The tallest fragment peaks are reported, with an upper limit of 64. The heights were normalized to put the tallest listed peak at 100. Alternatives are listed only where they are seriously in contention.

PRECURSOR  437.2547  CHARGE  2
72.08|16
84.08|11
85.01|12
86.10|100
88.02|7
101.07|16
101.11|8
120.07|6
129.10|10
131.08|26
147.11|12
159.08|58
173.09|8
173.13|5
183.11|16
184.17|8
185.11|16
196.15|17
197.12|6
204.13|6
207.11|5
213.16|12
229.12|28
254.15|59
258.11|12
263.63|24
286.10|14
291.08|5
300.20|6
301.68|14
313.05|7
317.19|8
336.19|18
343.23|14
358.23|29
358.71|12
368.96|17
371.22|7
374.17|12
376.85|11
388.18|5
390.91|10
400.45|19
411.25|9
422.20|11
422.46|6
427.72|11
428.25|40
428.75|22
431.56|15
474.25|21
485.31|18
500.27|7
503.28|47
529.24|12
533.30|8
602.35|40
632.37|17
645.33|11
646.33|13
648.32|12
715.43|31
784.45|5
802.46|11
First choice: ASLVEQVK
Confidence: almost certain, 98%
Modifications: none; Formula: C38H68N10O13; Monoisotopic mass: 872.4967 Da; Backbone bonds with an ion: 6 of 7; Protein: proline--tRNA ligase (L484_022724, W9T0E9); Stretches of unproven order: Q6-V7
Marked peaks: 72.08 -> Imm-V, 86.10 -> Imm-L/I, 101.07 -> Imm-Q, 101.11 -> Imm-K, 129.10 -> y1-H2O, 131.08 -> a2, 147.11 -> y1, 159.08 -> b2, 213.16 -> LV internal, 229.12 -> VE internal, 254.15 -> b3-H2O, 258.11 -> EQ internal, 301.68 -> y5++, 343.23 -> a4, 358.23 -> y6++, 371.22 -> b4, 428.25 -> precursor-H2O++, 428.75 -> precursor-NH3++, 500.27 -> b5, 503.28 -> y4, 602.35 -> y5, 715.43 -> y6, 784.45 -> y7-H2O, 802.46 -> y7

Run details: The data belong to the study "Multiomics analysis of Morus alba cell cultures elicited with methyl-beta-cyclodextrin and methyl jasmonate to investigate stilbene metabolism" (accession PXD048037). Sample species: Morus alba. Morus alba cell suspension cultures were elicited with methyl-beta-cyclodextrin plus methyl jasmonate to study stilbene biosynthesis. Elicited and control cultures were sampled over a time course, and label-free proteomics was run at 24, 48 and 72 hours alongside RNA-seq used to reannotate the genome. Experimental condition: material: suspension culture cells; extract: total protein, phenol extraction, tryptic digest; time: 48 h. Digested with trypsin. Spectra from 6550 iFunnel Q-TOF LC/MS, fragmentation method CID.